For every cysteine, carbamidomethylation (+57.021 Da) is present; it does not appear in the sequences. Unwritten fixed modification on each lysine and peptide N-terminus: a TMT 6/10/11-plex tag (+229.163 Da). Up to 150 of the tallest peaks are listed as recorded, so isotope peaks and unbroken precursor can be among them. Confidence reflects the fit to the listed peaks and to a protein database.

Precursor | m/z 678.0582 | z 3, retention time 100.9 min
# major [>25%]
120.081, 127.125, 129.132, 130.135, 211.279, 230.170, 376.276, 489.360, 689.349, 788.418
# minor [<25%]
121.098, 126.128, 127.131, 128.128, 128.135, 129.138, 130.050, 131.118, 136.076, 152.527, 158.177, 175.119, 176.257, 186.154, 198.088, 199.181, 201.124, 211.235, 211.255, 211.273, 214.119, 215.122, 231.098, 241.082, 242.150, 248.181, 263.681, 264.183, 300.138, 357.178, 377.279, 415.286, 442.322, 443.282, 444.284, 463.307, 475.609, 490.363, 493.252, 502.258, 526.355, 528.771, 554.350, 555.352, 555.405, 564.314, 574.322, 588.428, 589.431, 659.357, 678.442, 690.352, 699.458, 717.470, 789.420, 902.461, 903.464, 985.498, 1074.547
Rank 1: GGVMDVNTALQEVLK
Assignment confidence: high
Modifications: only the fixed ones
Chemical formula: C83[13C]8H156N20[15N]2O27S
Explained intensity: 72%
Bonds covered: 10 of 14
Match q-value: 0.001
Specificity: one end was not made by the enzyme
Residues the ladder does not order: G1-V3, T8-A9, L10-Q11
Peak annotations: 126.128 -> reporter | 127.125 -> reporter | 127.131 -> reporter | 128.128 -> reporter | 128.135 -> reporter | 129.132 -> reporter | 129.138 -> reporter | 130.135 -> reporter | 214.119 -> internal VN | 230.170 -> cleaved tag | 242.150 -> internal LQ | 357.178 -> internal QEV | 376.276 -> y1 | 377.279 -> y1 M+1 | 415.286 -> a3 | 443.282 -> b3 | 444.284 -> b3 M+1 | 489.360 -> y2 | 490.363 -> y2 M+1 | 574.322 -> b4 | 588.428 -> y3 | 589.431 -> y3 M+1 | 689.349 -> b5 | 690.352 -> b5 M+1 | 699.458 -> y4-H2O | 717.470 -> y4 | 788.418 -> b6 | 789.420 -> b6 M+1 | 902.461 -> b7 | 903.464 -> b7 M+1 | 985.498 -> b8-H2O | 1074.547 -> b9

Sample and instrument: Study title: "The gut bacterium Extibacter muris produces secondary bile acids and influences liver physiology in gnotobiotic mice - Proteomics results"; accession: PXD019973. The biological material was derived from Mus musculus. Sample conditions: material: liver. Proteins were subjected to digestion with trypsin. Run on Q Exactive HF.